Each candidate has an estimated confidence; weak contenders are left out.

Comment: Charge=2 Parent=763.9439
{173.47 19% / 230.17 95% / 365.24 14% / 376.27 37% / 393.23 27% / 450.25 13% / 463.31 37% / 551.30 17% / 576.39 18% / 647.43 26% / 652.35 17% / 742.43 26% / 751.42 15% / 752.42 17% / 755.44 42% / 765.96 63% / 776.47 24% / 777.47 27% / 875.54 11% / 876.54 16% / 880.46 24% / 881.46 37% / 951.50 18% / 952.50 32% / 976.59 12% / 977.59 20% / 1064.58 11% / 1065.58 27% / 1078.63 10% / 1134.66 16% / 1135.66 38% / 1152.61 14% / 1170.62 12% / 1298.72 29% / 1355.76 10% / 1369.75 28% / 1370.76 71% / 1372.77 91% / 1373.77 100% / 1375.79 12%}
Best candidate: [+229.1629]-YGTTVEALSK[+229.1629] (99%)
Modifications: a TMT 6/10/11-plex tag on the N-terminus and a TMT 6/10/11-plex tag on K10; Monoisotopic mass: 1525.8758 Da; Intensity explained: 37%; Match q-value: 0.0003; Residues the ladder does not order: none
Fragment matches:
| m/z | ion |
|---|---|
| 230.17 | cleaved tag |
| 365.24 | a1 |
| 376.27 | y1 |
| 393.23 | b1 |
| 450.25 | b2 |
| 463.31 | y2 |
| 551.30 | b3 |
| 576.39 | y3 |
| 647.43 | y4 |
| 652.35 | b4 |
| 751.42 | b5 |
| 776.47 | y5 |
| 875.54 | y6 |
| 880.46 | b6 |
| 951.50 | b7 |
| 976.59 | y7 |
| 1064.58 | b8 |
| 1134.66 | y9 |

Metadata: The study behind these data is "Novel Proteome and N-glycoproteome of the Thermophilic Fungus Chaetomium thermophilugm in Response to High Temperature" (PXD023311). Organism: Thermochaetoides thermophila. Experimental condition: strain: CGMCC 3.17990; material: mycelium; medium: CCM medium; time: 3 days growth; temperature: 30, 50 and 55 °C mixed in one TMT set; fraction: 7. Digest: trypsin. Mass spectrometer: Q Exactive Plus. Fragmentation method: HCD.